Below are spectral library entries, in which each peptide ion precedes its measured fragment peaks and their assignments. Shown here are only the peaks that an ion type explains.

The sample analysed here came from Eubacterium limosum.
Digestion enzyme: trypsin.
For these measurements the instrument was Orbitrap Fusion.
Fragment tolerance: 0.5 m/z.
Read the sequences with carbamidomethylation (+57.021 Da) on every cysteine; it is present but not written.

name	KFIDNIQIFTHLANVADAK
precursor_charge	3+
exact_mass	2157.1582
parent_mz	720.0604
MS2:
m/z 469.78 intensiteit 12.8 <y9++>
m/z 593.94 intensiteit 14.1 <y11++>
m/z 617.47 intensiteit 12.6 <y6>
m/z 688.52 intensiteit 29.2 <y7>
m/z 689.51 intensiteit 12.9 <y7 iso1>
m/z 714.69 intensiteit 27.4 <y13++>
m/z 731.47 intensiteit 12.8 <b6>
m/z 736.16 intensiteit 22.1 <b12++>
m/z 771.79 intensiteit 19.6 <b13++>
m/z 801.51 intensiteit 13.8 <y8>
m/z 828.21 intensiteit 45.6 <y15++>
m/z 828.89 intensiteit 24.8 <b14++>
m/z 913.84 intensiteit 13.8 <b16++>
m/z 938.63 intensiteit 9.6 <y9>
m/z 942.12 intensiteit 68.5 <y17++>
m/z 971.31 intensiteit 96.2 <b17++>
m/z 1006.79 intensiteit 11.8 <b18++ or y18-H2O++>
m/z 1015.78 intensiteit 100.0 <y18++>
m/z 1186.58 intensiteit 10.5 <y11>
m/z 1220.81 intensiteit 9.3 <b10>
$$$$
Assignment confidence: very high

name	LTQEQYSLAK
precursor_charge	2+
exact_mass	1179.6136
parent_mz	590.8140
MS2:
m/z 215.17 intensiteit 4.7 <b2>
m/z 325.25 intensiteit 3.5 <b3-H2O>
m/z 418.40 intensiteit 11.2 <y4>
m/z 475.02 intensiteit 25.2 <y8-H2O++>
m/z 483.91 intensiteit 32.6 <y8++>
m/z 534.35 intensiteit 13.5 <y9++>
m/z 564.35 intensiteit 100.0 <y5-NH3>
m/z 572.44 intensiteit 4.0 <a5>
m/z 581.63 intensiteit 56.8 <parent-H2O++>
m/z 709.40 intensiteit 9.4 <y6>
m/z 710.46 intensiteit 3.7 <y6 iso1>
m/z 763.40 intensiteit 4.5 <b6>
m/z 838.49 intensiteit 15.2 <y7>
m/z 839.43 intensiteit 7.8 <y7 iso1>
m/z 966.56 intensiteit 16.6 <y8>
m/z 967.58 intensiteit 8.6 <y8 iso1>
$$$$
Assignment confidence: very high